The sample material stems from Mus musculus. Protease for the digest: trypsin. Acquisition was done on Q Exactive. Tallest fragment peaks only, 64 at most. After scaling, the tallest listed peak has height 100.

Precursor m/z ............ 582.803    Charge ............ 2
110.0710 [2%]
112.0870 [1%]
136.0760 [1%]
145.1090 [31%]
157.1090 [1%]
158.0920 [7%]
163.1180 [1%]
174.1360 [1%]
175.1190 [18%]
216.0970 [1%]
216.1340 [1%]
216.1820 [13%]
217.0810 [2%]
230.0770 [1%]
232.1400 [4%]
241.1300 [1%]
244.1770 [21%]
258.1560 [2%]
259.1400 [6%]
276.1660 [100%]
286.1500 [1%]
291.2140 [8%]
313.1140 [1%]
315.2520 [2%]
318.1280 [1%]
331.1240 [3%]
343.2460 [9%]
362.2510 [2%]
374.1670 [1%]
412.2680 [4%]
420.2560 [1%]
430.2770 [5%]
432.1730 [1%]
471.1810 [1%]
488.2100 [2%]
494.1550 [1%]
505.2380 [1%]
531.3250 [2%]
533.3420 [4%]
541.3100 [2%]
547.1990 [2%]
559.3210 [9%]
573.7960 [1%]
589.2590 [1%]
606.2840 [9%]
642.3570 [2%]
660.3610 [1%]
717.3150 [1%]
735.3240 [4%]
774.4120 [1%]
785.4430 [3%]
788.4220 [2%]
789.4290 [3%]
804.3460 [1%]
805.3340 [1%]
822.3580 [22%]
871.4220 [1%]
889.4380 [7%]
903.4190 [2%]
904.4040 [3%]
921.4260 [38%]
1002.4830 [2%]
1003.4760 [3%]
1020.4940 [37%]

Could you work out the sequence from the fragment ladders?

The neutral mass is 1163.591 Da for the 2+ precursor at m/z 582.803.

y ions, from the C-terminus, starting at water plus a proton (19.018):
y1 175.1190: +156.1012 = R
y2 276.1660: +101.0470 = T
y4 505.2380: +229.0720 = perhaps D + N (order unknown)
y5 606.2840: +101.0460 = T
y6 735.3240: +129.0400 = E
y7 822.3580: +87.0340 = S
y8 921.4260: +99.0680 = V
What remains between the final y ion and the whole peptide (MH+)? 243.17 = V with the terminal +144.10

For the b series, read from the N-terminus and start from a proton (1.007):
b1 244.1770: +243.1697 = V with the terminal +144.10
b2 343.2460: +99.0690 = V
b3 430.2770: +87.0310 = S
b4 559.3210: +129.0440 = E
b6 774.4120: +215.0910 = perhaps N + T, or Q + S (order unknown)
b7 889.4380: +115.0260 = D
Step from the final b ion to the whole peptide (MH+ - H2O): 257.15 = perhaps R + T (order unknown)

Across the two ladders, b 774.4120 to the complement of y 505.2380: 114.04 = N

The spectrum matches [iTRAQ4plex]-VVSETNDTR, whose calculated mass is 1163.590 Da.

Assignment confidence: very high, 99%
Matched peaks: {"R-NH3 immonium": 112.0870, "tag ion": 145.1090, "y1-H2O": 157.1090, "y1-NH3": 158.0920, "y1": 175.1190, "int. TN": 216.0970, "a1": 216.1820, "int. SE": 217.0810, "int. ND": 230.0770, "b1": 244.1770, "y2-H2O": 258.1560, "y2-NH3": 259.1400, "y2": 276.1660, "int. TND-H2O": 313.1140, "a2": 315.2520, "int. SET": 318.1280, "int. TND": 331.1240, "b2": 343.2460, "y3-NH3": 374.1670, "b3-H2O": 412.2680, "b3": 430.2770, "int. SETN": 432.1730, "y4-NH3": 488.2100, "y4": 505.2380, "a4": 531.3250, "b4-H2O": 541.3100, "b4": 559.3210, "parent-H2O 2+": 573.7960, "y5-NH3": 589.2590, "y5": 606.2840, "b5-H2O": 642.3570, "y6-H2O": 717.3150, "y6": 735.3240, "b6": 774.4120, "y7-H2O": 804.3460, "y7-NH3": 805.3340, "y7": 822.3580, "b7-H2O": 871.4220, "b7": 889.4380, "y8-H2O": 903.4190, "y8-NH3": 904.4040, "y8": 921.4260}